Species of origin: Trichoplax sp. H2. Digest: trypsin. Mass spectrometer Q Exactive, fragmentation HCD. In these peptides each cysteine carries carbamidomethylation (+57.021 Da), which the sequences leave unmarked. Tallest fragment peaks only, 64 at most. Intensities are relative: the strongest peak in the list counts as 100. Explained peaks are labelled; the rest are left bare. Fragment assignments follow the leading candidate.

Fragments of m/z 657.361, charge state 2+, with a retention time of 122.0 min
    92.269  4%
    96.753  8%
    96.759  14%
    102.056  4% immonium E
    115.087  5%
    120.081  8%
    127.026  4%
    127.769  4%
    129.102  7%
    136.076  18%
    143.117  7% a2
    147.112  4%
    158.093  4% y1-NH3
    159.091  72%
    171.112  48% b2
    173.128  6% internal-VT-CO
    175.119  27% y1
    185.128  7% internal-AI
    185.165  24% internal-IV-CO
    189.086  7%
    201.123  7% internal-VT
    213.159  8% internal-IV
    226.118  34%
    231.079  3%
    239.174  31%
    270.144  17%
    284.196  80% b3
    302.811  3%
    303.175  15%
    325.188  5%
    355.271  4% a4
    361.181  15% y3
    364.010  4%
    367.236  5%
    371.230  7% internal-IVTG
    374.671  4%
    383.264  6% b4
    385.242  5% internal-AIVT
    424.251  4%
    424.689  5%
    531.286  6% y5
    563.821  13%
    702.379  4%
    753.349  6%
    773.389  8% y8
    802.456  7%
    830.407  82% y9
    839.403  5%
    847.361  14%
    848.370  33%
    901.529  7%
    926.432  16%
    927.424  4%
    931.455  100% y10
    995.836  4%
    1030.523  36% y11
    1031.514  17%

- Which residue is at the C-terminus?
  R, that is, arginine.

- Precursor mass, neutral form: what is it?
  (m/z − 1.00728) × 2 = 1312.707 Da.

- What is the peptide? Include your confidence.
  VAIVTGGGQGIGER
Assignment confidence: almost certain, 99%

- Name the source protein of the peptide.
  15-hydroxyprostaglandin dehydrogenase [NAD(+)] (TRIADDRAFT_55815, B3RVX9, Trichoplax adhaerens), residues 32 to 45.

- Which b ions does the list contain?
  b2, b3 and b4.